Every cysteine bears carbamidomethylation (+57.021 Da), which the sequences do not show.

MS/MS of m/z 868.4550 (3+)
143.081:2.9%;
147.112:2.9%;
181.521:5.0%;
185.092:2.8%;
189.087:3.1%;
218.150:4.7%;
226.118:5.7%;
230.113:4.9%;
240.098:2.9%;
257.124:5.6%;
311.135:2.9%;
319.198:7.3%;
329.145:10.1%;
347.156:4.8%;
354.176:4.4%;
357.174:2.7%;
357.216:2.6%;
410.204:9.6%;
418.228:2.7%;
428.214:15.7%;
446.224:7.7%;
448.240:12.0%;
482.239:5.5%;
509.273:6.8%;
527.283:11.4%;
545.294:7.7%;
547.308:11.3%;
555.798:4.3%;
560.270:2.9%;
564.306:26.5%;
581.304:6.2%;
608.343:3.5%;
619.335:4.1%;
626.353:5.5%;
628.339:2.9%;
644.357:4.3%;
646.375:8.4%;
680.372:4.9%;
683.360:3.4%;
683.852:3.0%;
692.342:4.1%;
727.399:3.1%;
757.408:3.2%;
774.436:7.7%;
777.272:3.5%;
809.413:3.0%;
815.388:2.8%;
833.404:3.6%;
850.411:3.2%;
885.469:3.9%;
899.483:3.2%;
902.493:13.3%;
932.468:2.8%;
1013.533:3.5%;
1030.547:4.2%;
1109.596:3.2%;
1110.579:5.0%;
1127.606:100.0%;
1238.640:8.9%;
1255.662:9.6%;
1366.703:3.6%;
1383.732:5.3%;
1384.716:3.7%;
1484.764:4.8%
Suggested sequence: STGTVVVTTATTTQQPQQQVVETAK (0.99)
Elemental formula: C109H187N31O42
Intensity explained: 84%
Backbone bonds with an ion: 18 of 24
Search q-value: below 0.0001
Organism: Pisum sativum
Ions assigned:
143.081:2.9% "?";
147.112:2.9% "y1";
181.521:5.0% "?";
185.092:2.8% "?";
189.087:3.1% "b2";
218.150:4.7% "y2";
226.118:5.7% "internal QP";
230.113:4.9% "internal TQ";
240.098:2.9% "?";
257.124:5.6% "internal QQ";
311.135:2.9% "?";
319.198:7.3% "y3";
329.145:10.1% "b4-H2O";
347.156:4.8% "b4";
354.176:4.4% "internal QQP";
357.174:2.7% "?";
357.216:2.6% "?";
410.204:9.6% "?";
418.228:2.7% "a5";
428.214:15.7% "b5-H2O";
446.224:7.7% "b5";
448.240:12.0% "y4";
482.239:5.5% "internal QQPQ";
509.273:6.8% "?";
527.283:11.4% "b6-H2O";
545.294:7.7% "b6";
547.308:11.3% "y5";
555.798:4.3% "y10-NH3 2+";
560.270:2.9% "?";
564.306:26.5% "y10 2+";
581.304:6.2% "internal PQQQV";
608.343:3.5% "?";
619.335:4.1% "y11-H2O 2+";
626.353:5.5% "b7-H2O";
628.339:2.9% "y11 2+";
644.357:4.3% "b7";
646.375:8.4% "y6";
680.372:4.9% "internal PQQQVV";
683.360:3.4% "y12-H2O 2+";
683.852:3.0% "y12-NH3 2+";
692.342:4.1% "?";
727.399:3.1% "b8-H2O";
757.408:3.2% "y7-NH3";
774.436:7.7% "y7";
777.272:3.5% "?";
809.413:3.0% "?";
815.388:2.8% "?";
833.404:3.6% "?";
850.411:3.2% "?";
885.469:3.9% "y8-NH3";
899.483:3.2% "b10-H2O";
902.493:13.3% "y8";
932.468:2.8% "?";
1013.533:3.5% "y9-NH3";
1030.547:4.2% "y9";
1109.596:3.2% "y10-H2O";
1110.579:5.0% "y10-NH3";
1127.606:100.0% "y10";
1238.640:8.9% "y11-NH3";
1255.662:9.6% "y11";
1366.703:3.6% "y12-NH3";
1383.732:5.3% "y12";
1384.716:3.7% "?";
1484.764:4.8% "y13"

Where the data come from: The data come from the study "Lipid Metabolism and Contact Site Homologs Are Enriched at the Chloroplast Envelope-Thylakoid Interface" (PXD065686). The sample under study is from Lathyrus oleraceus. Sample conditions: material: chloroplast membrane fraction; extract: sucrose gradient membrane fraction, in-gel tryptic digest. The protease here was trypsin. Recorded on Orbitrap Eclipse.